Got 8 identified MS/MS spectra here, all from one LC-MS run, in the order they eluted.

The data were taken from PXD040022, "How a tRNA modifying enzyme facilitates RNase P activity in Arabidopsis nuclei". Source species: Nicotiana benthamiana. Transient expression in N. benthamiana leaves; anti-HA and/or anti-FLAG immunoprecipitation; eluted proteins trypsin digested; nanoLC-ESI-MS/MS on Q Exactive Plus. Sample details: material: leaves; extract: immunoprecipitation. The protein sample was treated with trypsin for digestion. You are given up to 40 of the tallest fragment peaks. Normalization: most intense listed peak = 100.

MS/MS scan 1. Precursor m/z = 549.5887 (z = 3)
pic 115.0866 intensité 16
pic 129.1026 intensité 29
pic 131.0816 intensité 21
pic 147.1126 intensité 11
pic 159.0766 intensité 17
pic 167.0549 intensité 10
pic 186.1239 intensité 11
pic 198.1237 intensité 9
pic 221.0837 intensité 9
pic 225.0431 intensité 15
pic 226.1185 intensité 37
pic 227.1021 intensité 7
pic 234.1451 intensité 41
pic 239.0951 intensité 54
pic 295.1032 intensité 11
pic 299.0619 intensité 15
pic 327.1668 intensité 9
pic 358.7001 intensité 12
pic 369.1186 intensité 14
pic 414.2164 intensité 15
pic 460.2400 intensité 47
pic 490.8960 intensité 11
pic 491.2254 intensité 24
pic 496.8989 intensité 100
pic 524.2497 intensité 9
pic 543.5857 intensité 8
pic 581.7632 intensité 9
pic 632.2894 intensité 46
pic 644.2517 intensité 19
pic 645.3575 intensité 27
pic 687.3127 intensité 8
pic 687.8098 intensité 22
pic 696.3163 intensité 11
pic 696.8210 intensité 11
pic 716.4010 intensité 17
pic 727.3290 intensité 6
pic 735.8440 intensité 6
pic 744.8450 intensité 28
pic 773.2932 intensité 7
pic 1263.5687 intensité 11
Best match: GTPQTDSDEAGKPESK
Confidence: 0.99
Calculated monoisotopic mass: 1645.7431 Da
Intensity explained: 76%
Explained peaks:
  129.1026 y1-H2O
  131.0816 a2
  147.1126 y1
  159.0766 b2
  186.1239 int(GK)
  198.1237 int(PQ-CO)
  226.1185 int(PQ)
  227.1021 int(PE)
  234.1451 y2
  327.1668 int(TPQ)
  358.7001 y7²⁺
  414.2164 y8-H2O²⁺
  460.2400 y4
  496.8989 y14³⁺
  524.2497 y10²⁺
  543.5857 p-H2O³⁺
  581.7632 y11²⁺
  632.2894 y12²⁺
  644.2517 int(PQTDSD)
  645.3575 y6
  687.3127 y13-H2O²⁺
  687.8098 y13-NH3²⁺
  696.3163 y13²⁺
  696.8210 y13²⁺+i
  716.4010 y7
  735.8440 y14-H2O²⁺
  744.8450 y14²⁺
  1263.5687 y12

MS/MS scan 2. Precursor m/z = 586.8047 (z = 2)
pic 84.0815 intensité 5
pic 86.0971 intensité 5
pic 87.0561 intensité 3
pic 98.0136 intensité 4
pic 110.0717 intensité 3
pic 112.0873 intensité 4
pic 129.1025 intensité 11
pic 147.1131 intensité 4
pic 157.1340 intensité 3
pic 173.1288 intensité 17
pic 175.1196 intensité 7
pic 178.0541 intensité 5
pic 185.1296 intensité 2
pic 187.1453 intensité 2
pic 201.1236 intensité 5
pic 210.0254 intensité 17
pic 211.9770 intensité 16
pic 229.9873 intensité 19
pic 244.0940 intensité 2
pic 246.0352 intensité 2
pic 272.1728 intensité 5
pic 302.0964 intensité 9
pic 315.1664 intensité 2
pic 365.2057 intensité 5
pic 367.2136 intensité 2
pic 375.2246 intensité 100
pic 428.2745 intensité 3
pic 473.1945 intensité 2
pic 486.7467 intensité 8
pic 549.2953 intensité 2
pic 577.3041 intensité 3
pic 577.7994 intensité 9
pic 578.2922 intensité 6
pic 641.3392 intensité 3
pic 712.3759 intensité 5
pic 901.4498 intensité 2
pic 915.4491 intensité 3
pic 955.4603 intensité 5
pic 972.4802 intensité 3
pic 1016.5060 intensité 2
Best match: SLNEATERPR
Confidence: 0.99
Calculated monoisotopic mass: 1171.5945 Da
Intensity explained: 31%
Explained peaks:
  86.0971 imm. L/I
  87.0561 imm. N
  112.0873 imm. R-NH3
  173.1288 a2
  175.1196 y1
  201.1236 b2
  272.1728 y2
  315.1664 b3
  365.2057 y6²⁺
  428.2745 y3
  486.7467 y8²⁺
  577.7994 p-H2O²⁺
  578.2922 p-NH3²⁺
  641.3392 y5-NH3
  712.3759 y6-NH3
  901.4498 b8
  955.4603 y8-NH3
  972.4802 y8

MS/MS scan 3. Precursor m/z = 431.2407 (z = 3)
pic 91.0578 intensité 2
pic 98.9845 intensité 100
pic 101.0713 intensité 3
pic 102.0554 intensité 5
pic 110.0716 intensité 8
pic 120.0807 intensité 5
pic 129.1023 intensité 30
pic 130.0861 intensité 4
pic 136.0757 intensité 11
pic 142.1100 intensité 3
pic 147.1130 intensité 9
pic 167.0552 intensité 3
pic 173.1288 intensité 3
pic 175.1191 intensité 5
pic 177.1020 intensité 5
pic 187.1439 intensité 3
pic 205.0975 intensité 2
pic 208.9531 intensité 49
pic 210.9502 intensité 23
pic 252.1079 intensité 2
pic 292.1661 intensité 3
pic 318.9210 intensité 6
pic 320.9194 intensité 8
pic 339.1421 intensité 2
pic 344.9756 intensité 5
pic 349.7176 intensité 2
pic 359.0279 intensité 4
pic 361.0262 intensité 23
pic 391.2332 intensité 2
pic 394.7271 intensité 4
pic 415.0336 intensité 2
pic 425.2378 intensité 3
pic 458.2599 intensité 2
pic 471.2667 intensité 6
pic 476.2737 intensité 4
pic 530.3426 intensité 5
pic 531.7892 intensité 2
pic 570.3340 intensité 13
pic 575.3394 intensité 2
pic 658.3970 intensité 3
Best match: TKKEETVETVK
Confidence: 0.90
Calculated monoisotopic mass: 1290.7031 Da
Intensity explained: 16%
Explained peaks:
  102.0554 imm. E
  129.1023 y1-H2O
  130.0861 y1-NH3
  147.1130 y1
  425.2378 p-H2O³⁺
  458.2599 y4-H2O
  476.2737 y4
  531.7892 y9²⁺
  575.3394 y5

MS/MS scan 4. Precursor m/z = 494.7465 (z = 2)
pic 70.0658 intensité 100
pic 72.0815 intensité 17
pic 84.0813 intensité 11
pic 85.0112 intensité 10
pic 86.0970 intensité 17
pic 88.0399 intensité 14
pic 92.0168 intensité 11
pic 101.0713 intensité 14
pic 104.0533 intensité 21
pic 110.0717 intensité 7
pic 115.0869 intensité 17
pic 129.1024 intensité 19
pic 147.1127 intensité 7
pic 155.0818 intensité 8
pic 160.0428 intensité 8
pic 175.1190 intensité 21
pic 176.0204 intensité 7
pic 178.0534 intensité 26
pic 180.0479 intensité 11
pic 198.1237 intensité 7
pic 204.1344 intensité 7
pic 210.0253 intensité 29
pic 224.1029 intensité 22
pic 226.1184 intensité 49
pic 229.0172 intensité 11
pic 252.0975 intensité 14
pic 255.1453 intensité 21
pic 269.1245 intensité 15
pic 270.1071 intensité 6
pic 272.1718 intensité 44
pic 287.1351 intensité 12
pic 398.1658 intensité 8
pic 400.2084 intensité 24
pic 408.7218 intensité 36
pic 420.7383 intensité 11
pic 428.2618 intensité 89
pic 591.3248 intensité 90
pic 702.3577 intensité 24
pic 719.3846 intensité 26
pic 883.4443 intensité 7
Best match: DGPQYGVPR
Confidence: 0.99
Calculated monoisotopic mass: 987.4774 Da
Intensity explained: 68%
Explained peaks:
  70.0658 imm. P
  72.0815 imm. V
  88.0399 a1
  101.0713 imm. Q
  155.0818 int(GP)
  175.1190 y1
  198.1237 int(PQ-CO)
  226.1184 int(PQ)
  252.0975 b3-H2O
  255.1453 y2-NH3
  270.1071 b3
  272.1718 y2
  398.1658 b4
  400.2084 y7-NH3²⁺
  408.7218 y7²⁺
  428.2618 y4
  591.3248 y5
  702.3577 y6-NH3
  719.3846 y6

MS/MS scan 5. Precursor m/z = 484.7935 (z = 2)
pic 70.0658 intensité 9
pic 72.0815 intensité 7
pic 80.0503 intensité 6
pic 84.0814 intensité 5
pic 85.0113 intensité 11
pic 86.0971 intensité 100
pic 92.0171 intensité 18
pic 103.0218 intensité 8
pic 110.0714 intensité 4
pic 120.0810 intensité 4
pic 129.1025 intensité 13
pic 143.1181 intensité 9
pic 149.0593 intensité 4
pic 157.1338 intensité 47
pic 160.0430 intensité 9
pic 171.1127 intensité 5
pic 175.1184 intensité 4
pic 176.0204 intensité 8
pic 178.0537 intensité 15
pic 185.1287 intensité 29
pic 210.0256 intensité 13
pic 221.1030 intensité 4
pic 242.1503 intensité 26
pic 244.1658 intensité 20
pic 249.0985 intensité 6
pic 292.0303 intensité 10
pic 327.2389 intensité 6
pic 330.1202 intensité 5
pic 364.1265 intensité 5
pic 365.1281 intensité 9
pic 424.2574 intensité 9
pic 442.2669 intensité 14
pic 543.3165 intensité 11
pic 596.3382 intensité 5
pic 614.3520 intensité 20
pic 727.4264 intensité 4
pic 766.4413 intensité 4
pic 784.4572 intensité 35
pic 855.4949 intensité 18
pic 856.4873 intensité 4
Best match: LAGLATPTPK
Confidence: 0.99
Calculated monoisotopic mass: 967.5702 Da
Intensity explained: 70%
Explained peaks:
  70.0658 imm. P
  84.0814 imm. K-NH3
  86.0971 imm. L/I
  129.1025 y1-H2O
  143.1181 int(GL-CO)
  157.1338 a2
  171.1127 int(GL)
  185.1287 b2
  242.1503 b3
  244.1658 y2
  424.2574 y4-H2O
  442.2669 y4
  543.3165 y5
  596.3382 y6-H2O
  614.3520 y6
  766.4413 y8-H2O
  784.4572 y8
  855.4949 y9

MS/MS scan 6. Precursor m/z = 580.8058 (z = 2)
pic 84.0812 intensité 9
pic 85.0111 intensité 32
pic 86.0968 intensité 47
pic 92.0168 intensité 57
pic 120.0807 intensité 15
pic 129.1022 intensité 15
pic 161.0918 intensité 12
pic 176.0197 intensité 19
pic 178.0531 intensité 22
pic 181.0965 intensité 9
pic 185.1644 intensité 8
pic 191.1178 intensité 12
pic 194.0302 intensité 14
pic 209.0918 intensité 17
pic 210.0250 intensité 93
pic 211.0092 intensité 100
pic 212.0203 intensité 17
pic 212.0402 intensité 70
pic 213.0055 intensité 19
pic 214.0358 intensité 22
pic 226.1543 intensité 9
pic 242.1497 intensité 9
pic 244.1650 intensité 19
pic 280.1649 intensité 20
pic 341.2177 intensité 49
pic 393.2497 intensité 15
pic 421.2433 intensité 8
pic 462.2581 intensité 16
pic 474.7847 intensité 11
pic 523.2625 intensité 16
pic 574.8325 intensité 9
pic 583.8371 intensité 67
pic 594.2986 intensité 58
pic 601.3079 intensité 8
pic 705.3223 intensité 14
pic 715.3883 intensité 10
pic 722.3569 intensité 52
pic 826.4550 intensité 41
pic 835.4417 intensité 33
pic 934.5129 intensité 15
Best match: EPVLQANFSR
Confidence: 0.99
Calculated monoisotopic mass: 1159.5986 Da
Intensity explained: 29%
Explained peaks:
  86.0968 imm. L/I
  120.0807 imm. F
  209.0918 b2-H2O
  341.2177 int(VLQ)
  421.2433 b4-H2O
  523.2625 y4
  594.2986 y5
  722.3569 y6
  835.4417 y7
  934.5129 y8

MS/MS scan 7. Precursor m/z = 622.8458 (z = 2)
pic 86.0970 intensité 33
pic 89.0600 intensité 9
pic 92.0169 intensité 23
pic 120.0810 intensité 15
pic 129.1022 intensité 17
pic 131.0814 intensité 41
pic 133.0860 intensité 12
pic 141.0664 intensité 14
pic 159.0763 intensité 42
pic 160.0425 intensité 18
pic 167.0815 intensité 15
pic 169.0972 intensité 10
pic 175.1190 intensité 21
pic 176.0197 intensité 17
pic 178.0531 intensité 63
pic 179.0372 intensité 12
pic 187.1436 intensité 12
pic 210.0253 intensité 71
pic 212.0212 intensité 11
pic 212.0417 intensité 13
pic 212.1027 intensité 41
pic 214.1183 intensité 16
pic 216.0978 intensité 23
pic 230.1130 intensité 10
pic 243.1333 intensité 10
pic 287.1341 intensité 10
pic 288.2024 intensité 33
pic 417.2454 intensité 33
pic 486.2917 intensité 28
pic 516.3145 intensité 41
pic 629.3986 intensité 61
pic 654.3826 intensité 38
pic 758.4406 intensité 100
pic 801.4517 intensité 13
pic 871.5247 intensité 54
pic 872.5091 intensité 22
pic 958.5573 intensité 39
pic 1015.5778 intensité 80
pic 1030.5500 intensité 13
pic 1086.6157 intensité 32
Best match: ASAGSLELVELR
Confidence: 0.99
Calculated monoisotopic mass: 1243.6772 Da
Intensity explained: 62%
Explained peaks:
  86.0970 imm. L/I
  131.0814 a2
  141.0664 b2-H2O
  159.0763 b2
  175.1190 y1
  212.1027 b3-H2O
  216.0978 int(SAG)
  230.1130 b3
  243.1333 int(LE)
  287.1341 b4
  288.2024 y2
  417.2454 y3
  516.3145 y4
  629.3986 y5
  758.4406 y6
  871.5247 y7
  958.5573 y8
  1015.5778 y9
  1086.6157 y10

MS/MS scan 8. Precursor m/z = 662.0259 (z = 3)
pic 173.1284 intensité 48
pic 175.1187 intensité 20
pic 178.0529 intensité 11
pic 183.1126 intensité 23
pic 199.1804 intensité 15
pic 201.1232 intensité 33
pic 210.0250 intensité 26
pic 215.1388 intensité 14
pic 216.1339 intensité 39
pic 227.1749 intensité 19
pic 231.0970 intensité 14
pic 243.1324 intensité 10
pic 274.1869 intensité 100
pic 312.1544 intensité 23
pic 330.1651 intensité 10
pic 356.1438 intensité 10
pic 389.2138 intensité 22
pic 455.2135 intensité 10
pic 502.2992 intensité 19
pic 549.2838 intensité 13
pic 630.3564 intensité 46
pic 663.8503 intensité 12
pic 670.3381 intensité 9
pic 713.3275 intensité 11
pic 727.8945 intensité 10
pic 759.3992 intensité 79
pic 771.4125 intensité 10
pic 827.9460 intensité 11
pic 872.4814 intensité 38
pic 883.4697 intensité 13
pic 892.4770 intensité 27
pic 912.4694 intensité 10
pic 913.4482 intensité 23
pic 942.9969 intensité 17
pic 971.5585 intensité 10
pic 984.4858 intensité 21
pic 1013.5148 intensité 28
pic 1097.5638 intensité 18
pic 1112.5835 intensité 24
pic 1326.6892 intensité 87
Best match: VTELSKPEEVIEQIDVR
Confidence: 0.99
Calculated monoisotopic mass: 1983.0524 Da
Intensity explained: 82%
Explained peaks:
  173.1284 a2
  175.1187 y1
  183.1126 b2-H2O
  201.1232 b2
  215.1388 int(EL-CO)
  216.1339 int(SK)
  231.0970 int(TE)
  243.1324 int(EL)
  274.1869 y2
  312.1544 b3-H2O
  330.1651 b3
  356.1438 int(PEE)
  389.2138 y3
  455.2135 int(PEEV)
  502.2992 y4
  630.3564 y5
  663.8503 y11²⁺
  727.8945 y12²⁺
  759.3992 y6
  771.4125 y13²⁺
  827.9460 y14²⁺
  872.4814 y7
  883.4697 y15-H2O²⁺
  892.4770 y15²⁺
  942.9969 y16²⁺
  971.5585 y8
  1013.5148 b9
  1112.5835 b10
  1326.6892 y11